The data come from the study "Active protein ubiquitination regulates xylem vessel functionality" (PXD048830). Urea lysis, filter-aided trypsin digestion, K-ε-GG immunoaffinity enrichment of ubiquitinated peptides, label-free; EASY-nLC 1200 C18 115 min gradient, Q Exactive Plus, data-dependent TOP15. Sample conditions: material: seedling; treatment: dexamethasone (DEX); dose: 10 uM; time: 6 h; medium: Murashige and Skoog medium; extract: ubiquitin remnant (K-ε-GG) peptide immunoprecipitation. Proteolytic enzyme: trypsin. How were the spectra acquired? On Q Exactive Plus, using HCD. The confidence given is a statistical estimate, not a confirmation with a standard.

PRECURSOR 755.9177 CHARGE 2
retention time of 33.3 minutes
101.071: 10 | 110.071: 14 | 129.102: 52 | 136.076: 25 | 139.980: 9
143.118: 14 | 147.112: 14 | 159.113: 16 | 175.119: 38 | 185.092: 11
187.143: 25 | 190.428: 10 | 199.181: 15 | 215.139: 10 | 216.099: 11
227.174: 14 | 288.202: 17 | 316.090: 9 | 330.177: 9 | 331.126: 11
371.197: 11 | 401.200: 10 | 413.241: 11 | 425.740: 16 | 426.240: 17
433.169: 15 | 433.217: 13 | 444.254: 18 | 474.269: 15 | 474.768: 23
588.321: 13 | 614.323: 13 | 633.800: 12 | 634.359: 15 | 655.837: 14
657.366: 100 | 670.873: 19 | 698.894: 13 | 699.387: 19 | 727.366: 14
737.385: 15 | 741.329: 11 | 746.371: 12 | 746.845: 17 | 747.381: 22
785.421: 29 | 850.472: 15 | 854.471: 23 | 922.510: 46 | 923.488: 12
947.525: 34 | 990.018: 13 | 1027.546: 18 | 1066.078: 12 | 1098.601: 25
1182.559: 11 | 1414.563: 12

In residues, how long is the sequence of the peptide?
Residues: 13.

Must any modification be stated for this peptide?
Yes. Mods: a diglycine remnant of ubiquitin on K6.

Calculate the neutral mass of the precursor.
By the relation M = (m/z − 1.00728) × 2, M is 1509.821 Da.

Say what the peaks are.
y_1 +R at 175.119, y_2 +I at 288.202, y_6 at 657.366, y_7 +Q at 785.421, y_8 +K[GG] at 1027.546, y_9 +A at 1098.601, y_10++ +E at 614.323, y_11++ +I at 670.873, y_12++ +G at 699.387, b_4 at 413.241, b_7 +AK[GG]Q at 854.471, a_2 at 143.118, immonium Q at 101.071

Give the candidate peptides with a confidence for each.
* IGIEAK[GG]QPNSAIR: 99%

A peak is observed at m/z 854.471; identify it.
m/z 854.471 represents b_7, namely the first 7 residues (IGIEAKQ), charge 1+.

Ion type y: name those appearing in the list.
y1, y2, y6, y7, y8, y9, y10, y11 and y12.